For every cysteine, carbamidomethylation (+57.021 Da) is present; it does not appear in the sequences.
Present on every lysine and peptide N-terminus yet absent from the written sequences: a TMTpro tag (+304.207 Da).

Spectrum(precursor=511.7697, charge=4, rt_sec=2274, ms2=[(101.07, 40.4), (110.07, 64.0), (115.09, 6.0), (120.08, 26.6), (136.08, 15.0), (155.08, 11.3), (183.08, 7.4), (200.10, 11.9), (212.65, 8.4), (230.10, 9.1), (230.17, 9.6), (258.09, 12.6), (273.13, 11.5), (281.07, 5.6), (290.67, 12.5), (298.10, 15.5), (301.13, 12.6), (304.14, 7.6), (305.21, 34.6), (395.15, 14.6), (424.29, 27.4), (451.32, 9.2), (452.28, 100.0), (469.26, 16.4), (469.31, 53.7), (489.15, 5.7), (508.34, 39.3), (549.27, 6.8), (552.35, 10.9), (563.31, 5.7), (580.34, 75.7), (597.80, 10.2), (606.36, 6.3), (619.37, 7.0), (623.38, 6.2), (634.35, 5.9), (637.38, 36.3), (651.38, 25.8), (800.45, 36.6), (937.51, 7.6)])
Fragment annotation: 452.28 b1+; 580.34 b2+; 110.07 immonium H; 101.07 immonium Q; 508.34 y2+; 800.45 y4+; 637.38 y3+; 305.21 cleaved tag; 424.29 a1+; 120.08 immonium F; 651.38 b3+; 469.26 y5++; 298.10 internal CH; 136.08 immonium Y; 395.15 internal PCH; 301.13 internal HY; 258.09 internal PC; 200.10 internal QA; 273.13 internal HY-CO; 552.35 a2+; 597.80 y7++; 451.32 y1+; 230.10 internal PC-CO; 937.51 y5+; 619.37 y3-H2O+; 549.27 y6++; 623.38 a3+; 634.35 b3-NH3+; 563.31 b2-NH3+
Proposed peptide: FQAQAPCHYEGK
Probability correct: 0.99
Other possibilities: nothing close
Modified residues: only the fixed ones; Chemical formula: C79[13C]14H140N20[15N]4O25S; Precursor error: +0.2 ppm; Protein match: Prostate-associated microseminoprotein (MSMP, Q1L6U9); Protein's organism: Homo sapiens; Residues whose order the peaks leave open: Q4-A5

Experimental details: Origin (species): Homo sapiens. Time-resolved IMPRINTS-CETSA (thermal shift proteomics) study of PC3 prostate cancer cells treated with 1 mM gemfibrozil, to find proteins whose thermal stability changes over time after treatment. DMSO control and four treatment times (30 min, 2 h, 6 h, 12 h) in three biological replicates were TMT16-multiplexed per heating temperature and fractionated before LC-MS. Conditions of this sample: strain: PC3; fraction: 12. The enzyme used for digestion was trypsin. Spectra were recorded on Q Exactive using HCD fragmentation.